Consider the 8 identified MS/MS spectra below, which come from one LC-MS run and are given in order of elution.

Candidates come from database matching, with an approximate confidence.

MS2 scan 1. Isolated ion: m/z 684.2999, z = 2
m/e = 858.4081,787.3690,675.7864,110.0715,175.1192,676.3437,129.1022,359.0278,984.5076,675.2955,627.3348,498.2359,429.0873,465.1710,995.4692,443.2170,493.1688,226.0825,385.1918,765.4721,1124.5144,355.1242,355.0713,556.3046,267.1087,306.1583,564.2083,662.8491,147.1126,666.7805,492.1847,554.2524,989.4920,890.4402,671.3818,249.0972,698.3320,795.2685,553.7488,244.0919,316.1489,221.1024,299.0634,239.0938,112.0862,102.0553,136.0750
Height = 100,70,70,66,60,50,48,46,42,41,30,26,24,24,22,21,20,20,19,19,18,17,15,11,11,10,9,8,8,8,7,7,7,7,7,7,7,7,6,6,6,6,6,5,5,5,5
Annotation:
y1: 175.1192
y2: 306.1583
y3: 443.2170
y4: 556.3046
y5: 627.3348
y6: 787.3690
y7: 858.4081
y8: 995.4692
y8^2: 498.2359
y9: 1124.5144
b2: 244.0919
y9-H2O^2: 553.7488
y9-NH3^2: 554.2524
b2-H2O: 226.0825
b3-H2O: 355.1242
b4-H2O: 492.1847
b4-NH3: 493.1688
b5-NH3: 564.2083
b7-NH3: 795.2685
parent-H2O^2: 675.2955
parent-NH3^2: 675.7864
int(EH-H2O): 249.0972
int(EH): 267.1087
immonium E: 102.0553
immonium H: 110.0715
immonium R-NH3: 112.0862
Peptide candidates:
#1 QDEHAC[Carbamidomethyl]ALHMR, probability 0.99

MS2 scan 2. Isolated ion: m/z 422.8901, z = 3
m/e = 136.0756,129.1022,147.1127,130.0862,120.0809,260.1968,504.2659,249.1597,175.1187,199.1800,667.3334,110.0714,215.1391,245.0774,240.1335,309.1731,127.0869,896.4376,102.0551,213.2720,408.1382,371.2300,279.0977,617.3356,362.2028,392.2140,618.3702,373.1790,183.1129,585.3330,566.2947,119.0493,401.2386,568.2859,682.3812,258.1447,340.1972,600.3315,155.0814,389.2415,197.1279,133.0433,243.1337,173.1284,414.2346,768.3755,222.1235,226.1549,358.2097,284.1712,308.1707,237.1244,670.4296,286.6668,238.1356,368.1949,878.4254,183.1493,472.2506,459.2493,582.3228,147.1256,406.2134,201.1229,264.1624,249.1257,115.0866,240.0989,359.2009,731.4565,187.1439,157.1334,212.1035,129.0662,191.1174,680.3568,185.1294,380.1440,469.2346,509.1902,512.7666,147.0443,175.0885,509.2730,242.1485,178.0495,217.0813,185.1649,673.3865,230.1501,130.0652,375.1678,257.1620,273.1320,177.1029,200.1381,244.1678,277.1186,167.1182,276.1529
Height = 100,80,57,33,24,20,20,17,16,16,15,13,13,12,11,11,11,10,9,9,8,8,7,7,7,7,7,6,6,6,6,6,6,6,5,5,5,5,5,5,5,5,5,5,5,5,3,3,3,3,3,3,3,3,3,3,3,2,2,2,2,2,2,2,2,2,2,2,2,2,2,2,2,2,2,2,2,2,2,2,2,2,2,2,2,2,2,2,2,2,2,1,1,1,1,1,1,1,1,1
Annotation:
y1: 147.1127
y2: 260.1968
y3: 389.2415
y4: 504.2659
y5: 667.3334
y6: 768.3755
y8: 896.4376
y9^2: 512.7666
b2: 243.1337
b3: 371.2300
b6: 600.3315
b8: 878.4254
y1-H2O: 129.1022
y1-NH3: 130.0862
y10-H2O^2: 568.2859
b6-H2O: 582.3228
a2: 215.1391
int(GA): 129.0662
int(DE-CO): 217.0813
int(EK-CO): 230.1501
int(EK-H2O): 240.1335
int(DE): 245.0774
int(KGA): 257.1620
int(EK): 258.1447
int(YD): 279.0977
int(KGAT): 358.2097
int(TYD): 380.1440
int(YDE): 408.1382
int(TYDE): 509.1902
immonium E: 102.0551
immonium Y: 136.0756
Peptide candidates:
#1 LEKGATYDEIK, probability 0.99

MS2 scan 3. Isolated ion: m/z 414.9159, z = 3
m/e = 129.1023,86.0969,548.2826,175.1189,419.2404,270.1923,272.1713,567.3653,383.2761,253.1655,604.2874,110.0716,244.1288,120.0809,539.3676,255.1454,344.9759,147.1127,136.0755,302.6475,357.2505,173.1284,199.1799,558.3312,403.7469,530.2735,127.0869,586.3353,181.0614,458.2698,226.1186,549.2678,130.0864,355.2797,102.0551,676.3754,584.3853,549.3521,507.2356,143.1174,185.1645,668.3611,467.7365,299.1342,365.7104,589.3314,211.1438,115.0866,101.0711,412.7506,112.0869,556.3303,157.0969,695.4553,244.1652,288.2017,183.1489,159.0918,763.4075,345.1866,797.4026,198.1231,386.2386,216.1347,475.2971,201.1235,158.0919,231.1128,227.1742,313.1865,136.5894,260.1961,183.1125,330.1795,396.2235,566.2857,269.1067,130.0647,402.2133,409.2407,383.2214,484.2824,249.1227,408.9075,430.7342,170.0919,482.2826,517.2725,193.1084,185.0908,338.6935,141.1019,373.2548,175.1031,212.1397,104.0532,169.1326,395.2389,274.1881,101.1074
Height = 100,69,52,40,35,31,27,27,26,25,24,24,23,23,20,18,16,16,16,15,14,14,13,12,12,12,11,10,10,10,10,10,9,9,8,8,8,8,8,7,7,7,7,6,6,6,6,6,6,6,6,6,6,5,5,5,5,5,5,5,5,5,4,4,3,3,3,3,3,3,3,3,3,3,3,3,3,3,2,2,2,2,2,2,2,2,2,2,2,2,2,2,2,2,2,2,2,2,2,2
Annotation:
y1: 175.1189
y2: 272.1713
y2^2: 136.5894
y3: 419.2404
y4: 548.2826
y5: 676.3754
y5^2: 338.6935
y6: 763.4075
y7^2: 430.7342
b2: 270.1923
b3: 383.2761
b5: 567.3653
b6: 695.4553
b7^2: 412.7506
y1-NH3: 158.0919
y2-NH3: 255.1454
y3-NH3: 402.2133
y4-H2O: 530.2735
y5-NH3^2: 330.1795
b2-NH3: 253.1655
b2-NH3^2: 127.0869
b5-H2O: 549.3521
b7-H2O^2: 403.7469
a3: 355.2797
a5: 539.3676
parent-H2O^3: 408.9075
parent-NH3^3: 409.2407
int(PS-CO): 157.0969
int(IP-CO): 183.1489
int(PS): 185.0908
int(SK-H2O): 198.1231
int(IP): 211.1438
int(SK): 216.1347
int(PSK): 313.1865
immonium L/I: 86.0969
immonium K: 101.1074
immonium E: 102.0551
immonium R-NH3: 112.0869
immonium F: 120.0809
Peptide candidates:
#1 IRIPSKEFPR, probability 0.99

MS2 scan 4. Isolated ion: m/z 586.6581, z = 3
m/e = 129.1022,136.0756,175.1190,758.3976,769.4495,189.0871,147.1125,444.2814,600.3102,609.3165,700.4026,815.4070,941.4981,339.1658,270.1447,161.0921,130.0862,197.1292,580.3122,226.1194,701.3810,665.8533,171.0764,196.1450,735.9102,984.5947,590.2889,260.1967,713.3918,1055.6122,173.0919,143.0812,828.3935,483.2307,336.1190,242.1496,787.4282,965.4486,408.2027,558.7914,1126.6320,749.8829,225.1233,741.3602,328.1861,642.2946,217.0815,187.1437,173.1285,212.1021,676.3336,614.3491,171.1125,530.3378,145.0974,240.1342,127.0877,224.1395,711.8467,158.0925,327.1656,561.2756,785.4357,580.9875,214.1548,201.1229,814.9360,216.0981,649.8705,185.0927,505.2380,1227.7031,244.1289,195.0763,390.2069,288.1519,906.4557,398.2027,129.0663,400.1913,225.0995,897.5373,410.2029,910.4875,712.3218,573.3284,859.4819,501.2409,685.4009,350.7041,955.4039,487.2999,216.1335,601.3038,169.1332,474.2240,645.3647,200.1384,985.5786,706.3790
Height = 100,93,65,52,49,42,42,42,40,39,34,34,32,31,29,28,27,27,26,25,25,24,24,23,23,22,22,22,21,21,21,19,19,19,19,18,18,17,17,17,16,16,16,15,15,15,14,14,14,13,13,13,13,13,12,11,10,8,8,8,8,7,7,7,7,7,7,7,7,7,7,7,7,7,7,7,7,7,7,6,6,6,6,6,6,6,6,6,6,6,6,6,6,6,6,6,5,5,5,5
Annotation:
y1: 147.1125
y2: 260.1967
y4: 444.2814
y5: 573.3284
y7: 769.4495
y8: 897.5373
y10: 1055.6122
y11: 1126.6320
y12: 1227.7031
y12^2: 614.3491
y13^2: 649.8705
y14^2: 700.4026
y15^2: 735.9102
y16^2: 785.4357
b2: 189.0871
b3: 288.1519
b15^2: 706.3790
b16^2: 749.8829
y1-H2O: 129.1022
y1-NH3: 130.0862
y6-NH3^2: 328.1861
b2-H2O: 171.0764
b3-H2O: 270.1447
a2: 161.0921
parent-NH3^3: 580.9875
int(ATA-H2O): 226.1194
int(ATA): 244.1289
Peptide candidates:
#1 STVATATAASKPVEPSIK, probability 0.99

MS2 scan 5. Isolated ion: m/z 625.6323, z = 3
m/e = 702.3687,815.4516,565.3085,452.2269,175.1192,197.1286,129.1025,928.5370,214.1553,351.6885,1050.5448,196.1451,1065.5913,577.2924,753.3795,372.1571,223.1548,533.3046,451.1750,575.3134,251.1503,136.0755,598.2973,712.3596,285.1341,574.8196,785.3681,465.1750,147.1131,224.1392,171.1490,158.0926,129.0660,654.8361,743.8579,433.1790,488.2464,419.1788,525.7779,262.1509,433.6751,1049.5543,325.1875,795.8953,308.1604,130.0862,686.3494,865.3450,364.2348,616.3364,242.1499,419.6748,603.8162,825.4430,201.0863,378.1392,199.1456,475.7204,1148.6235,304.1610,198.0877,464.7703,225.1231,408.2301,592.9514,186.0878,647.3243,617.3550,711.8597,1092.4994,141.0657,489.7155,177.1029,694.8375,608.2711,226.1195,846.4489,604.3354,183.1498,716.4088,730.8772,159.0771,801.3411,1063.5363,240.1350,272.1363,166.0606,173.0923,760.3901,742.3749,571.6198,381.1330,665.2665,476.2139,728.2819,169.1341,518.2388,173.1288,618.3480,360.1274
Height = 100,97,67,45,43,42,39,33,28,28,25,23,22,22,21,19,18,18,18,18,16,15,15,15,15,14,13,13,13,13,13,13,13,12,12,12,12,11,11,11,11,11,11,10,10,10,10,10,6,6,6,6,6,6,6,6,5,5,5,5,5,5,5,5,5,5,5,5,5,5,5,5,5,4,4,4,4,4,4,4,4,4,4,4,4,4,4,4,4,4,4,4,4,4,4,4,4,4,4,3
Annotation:
y1: 175.1192
y3: 452.2269
y4: 565.3085
y5: 702.3687
y5^2: 351.6885
y6: 815.4516
y6^2: 408.2301
y7: 928.5370
y7^2: 464.7703
y8: 1065.5913
y8^2: 533.3046
y11^2: 743.8579
b2: 242.1499
y1-NH3: 158.0926
y2-NH3: 272.1363
y11-CH4SO^2: 711.8597
b2-H2O: 224.1392
b2-NH3: 225.1231
b3-CH4SO: 325.1875
b3-NH3: 372.1571
b7-H2O^2: 465.1750
a2: 214.1553
int(HI-CO): 223.1548
int(HI): 251.1503
int(HII): 364.2348
immonium Y: 136.0755
Peptide candidates:
#1 QLM[Oxidation]NC[Carbamidomethyl]M[Oxidation]HIIHLYNR, probability 0.99

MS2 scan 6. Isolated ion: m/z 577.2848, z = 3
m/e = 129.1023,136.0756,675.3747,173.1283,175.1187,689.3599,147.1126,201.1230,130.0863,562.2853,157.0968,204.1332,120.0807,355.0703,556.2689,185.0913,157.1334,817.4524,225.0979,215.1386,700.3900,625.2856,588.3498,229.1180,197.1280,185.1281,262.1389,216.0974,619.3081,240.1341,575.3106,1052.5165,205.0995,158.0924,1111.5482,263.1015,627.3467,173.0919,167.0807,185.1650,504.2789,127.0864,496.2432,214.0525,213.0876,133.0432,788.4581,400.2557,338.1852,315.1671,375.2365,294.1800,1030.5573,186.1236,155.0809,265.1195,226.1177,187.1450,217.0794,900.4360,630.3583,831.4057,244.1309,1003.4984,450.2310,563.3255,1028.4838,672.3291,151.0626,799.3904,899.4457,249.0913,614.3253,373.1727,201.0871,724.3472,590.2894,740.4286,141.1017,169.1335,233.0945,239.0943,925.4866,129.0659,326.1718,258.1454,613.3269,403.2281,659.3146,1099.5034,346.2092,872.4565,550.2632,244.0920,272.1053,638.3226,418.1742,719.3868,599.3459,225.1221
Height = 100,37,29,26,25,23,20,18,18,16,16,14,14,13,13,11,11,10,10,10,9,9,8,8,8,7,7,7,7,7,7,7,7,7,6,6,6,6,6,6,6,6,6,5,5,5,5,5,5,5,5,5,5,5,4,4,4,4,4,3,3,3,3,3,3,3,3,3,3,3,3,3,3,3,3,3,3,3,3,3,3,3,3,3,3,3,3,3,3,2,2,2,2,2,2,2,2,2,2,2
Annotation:
y1: 147.1126
y2: 262.1389
y5: 562.2853
y6: 675.3747
y6^2: 338.1852
y8: 899.4457
y8^2: 450.2310
y10: 1111.5482
y10^2: 556.2689
b4: 504.2789
b5: 619.3081
y1-H2O: 129.1023
y1-NH3: 130.0863
y2-H2O: 244.1309
y3-NH3: 373.1727
immonium F: 120.0807
Peptide candidates:
#1 KFDLDPDSHITAQDK, probability 0.99

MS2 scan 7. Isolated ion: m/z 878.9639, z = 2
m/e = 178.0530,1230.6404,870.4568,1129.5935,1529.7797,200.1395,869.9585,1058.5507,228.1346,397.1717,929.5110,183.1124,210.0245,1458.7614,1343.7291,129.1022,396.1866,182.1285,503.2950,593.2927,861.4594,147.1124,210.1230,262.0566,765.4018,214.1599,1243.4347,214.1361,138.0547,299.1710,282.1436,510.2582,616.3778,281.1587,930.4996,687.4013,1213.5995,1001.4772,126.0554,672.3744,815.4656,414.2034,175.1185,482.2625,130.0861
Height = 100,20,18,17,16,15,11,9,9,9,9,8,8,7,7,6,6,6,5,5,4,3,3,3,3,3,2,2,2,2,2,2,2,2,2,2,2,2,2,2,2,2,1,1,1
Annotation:
y1: 147.1124
y4: 503.2950
y5: 616.3778
y6: 687.4013
y7: 815.4656
y8: 929.5110
y9: 1058.5507
y10: 1129.5935
y11: 1230.6404
y12: 1343.7291
y12^2: 672.3744
y13: 1458.7614
y14: 1529.7797
y14^2: 765.4018
b2: 228.1346
b3: 299.1710
b4: 414.2034
y1-H2O: 129.1022
y1-NH3: 130.0861
y11-NH3: 1213.5995
b2-H2O: 210.1230
b3-H2O: 281.1587
b3-NH3: 282.1436
b4-H2O: 396.1866
b4-NH3: 397.1717
b5-NH3: 510.2582
a2: 200.1395
parent-H2O^2: 869.9585
parent-NH3^2: 870.4568
Peptide candidates:
#1 QVADLTAENQALRAEK, probability 0.99

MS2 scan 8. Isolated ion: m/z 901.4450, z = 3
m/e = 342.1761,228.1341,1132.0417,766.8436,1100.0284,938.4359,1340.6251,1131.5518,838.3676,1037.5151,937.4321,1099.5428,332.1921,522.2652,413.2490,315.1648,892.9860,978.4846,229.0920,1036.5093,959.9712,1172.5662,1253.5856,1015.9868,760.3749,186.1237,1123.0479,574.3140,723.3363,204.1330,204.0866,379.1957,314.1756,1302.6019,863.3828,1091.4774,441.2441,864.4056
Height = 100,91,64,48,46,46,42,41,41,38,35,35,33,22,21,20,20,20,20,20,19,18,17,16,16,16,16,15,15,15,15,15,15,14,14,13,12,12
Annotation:
y2: 204.1330
y3: 332.1921
y5: 574.3140
y7: 760.3749
y9: 978.4846
y11: 1172.5662
y18^2: 959.9712
y21^2: 1131.5518
b2: 228.1341
b3: 342.1761
b4: 441.2441
y2-H2O: 186.1237
y3-NH3: 315.1648
y21-CH4SO^2: 1099.5428
a4: 413.2490
Peptide candidates:
#1 INNVSQQGTAM[Oxidation]IKEGHFAADEIQGK, probability 0.90

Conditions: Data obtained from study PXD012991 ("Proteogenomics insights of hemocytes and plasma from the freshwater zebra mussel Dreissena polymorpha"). This one is from Dreissena polymorpha. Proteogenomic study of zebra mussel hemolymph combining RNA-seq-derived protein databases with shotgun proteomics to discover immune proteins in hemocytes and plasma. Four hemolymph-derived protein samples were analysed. The proteins were cleaved with trypsin. Instrument of acquisition: Q Exactive.